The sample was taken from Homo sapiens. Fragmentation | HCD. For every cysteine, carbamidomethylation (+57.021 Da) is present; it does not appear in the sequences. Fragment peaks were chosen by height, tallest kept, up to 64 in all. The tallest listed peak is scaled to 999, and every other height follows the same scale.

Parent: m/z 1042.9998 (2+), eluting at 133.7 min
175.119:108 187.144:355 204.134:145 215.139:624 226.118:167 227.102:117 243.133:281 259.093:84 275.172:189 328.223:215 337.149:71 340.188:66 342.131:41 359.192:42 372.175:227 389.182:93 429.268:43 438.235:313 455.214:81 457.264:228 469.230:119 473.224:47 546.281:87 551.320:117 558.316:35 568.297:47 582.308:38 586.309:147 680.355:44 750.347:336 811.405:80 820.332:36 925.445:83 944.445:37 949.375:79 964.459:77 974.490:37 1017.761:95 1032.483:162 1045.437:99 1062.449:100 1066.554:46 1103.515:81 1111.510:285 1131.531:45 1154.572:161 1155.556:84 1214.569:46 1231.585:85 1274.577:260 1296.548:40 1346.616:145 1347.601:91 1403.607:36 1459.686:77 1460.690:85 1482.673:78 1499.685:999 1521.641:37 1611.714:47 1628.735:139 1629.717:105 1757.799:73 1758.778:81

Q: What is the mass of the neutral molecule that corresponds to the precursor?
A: The neutral mass is 2083.985 Da, from (m/z − 1.00728) × 2.

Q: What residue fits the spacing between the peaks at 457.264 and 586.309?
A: The residue matching the gap of 129.045 is glutamate (E), residue mass 129.043.

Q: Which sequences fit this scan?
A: TLLEEPQYGENMEIYAGK (high, 99%)

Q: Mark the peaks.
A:
y(13): 1499.685
b(2): 215.139
a(2): 187.144
y(13)^2: 750.347
y(4): 438.235
y(10): 1111.510
internal LE: 243.133
b(4): 457.264
internal LEE: 372.175
b(3): 328.223
y(3): 275.172
internal PQ: 226.118
b(5): 586.309
y(2): 204.134
y(14): 1628.735
internal LEEP: 469.230
y(5): 551.320
internal EP: 227.102
internal PQY: 389.182
internal EE: 259.093
y(8): 925.445
b(5)-H2O: 568.297
y(14)-NH3: 1611.714
y(6): 680.355
a(4): 429.268
b(8): 974.490
a(5): 558.316

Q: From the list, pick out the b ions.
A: b2, b3, b4, b5 and b8.

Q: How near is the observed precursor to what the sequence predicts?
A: Using the theoretical m/z of 1042.9959, one obtains an error of +3.8 ppm.

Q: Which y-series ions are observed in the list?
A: y2, y3, y4, y5, y6, y8, y10, y13 and y14.

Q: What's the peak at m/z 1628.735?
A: m/z: 1628.735 | Ion: y(14) | Description: the last 14 residues (EPQYGENMEIYAGK), charge 1+